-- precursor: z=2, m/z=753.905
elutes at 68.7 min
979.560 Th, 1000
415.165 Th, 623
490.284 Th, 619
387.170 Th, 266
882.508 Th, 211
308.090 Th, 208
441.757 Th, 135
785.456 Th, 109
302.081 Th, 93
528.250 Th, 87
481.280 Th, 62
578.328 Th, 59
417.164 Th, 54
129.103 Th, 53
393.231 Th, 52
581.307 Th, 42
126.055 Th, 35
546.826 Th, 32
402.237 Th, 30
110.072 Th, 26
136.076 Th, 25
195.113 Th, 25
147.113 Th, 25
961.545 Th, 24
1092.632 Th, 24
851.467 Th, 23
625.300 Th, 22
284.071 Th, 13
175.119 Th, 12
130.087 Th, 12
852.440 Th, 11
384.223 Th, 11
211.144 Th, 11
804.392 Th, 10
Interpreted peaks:
- y1, 147.113
- y4, 402.237
- y8, 785.456
- y8++, 393.231
- y9, 882.508
- y9++, 441.757
- y10, 979.560
- y10++, 490.284
- y11++, 546.826
- b3, 302.081
- b4, 415.165
- b5, 528.250
- b6, 625.300
- y1-H2O, 129.103
- y1-NH3, 130.087
- y4-H2O, 384.223
- y10-H2O, 961.545
- y10-H2O++, 481.280
- b3-H2O, 284.071
- a4, 387.170
- PP internal, 195.113
- LP internal, 211.144
- PPPGTK internal, 578.328
Matches:
#1 C[+39.9949]SALLPPPGTKPTGK - 0.70
Precursor neutral mass: 1505.795 Da

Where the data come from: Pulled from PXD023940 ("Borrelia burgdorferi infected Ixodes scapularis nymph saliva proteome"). Recorded for this sample: organism: Ixodes scapularis; material: saliva. The proteins had been digested by trypsin. Data were collected on Q Exactive.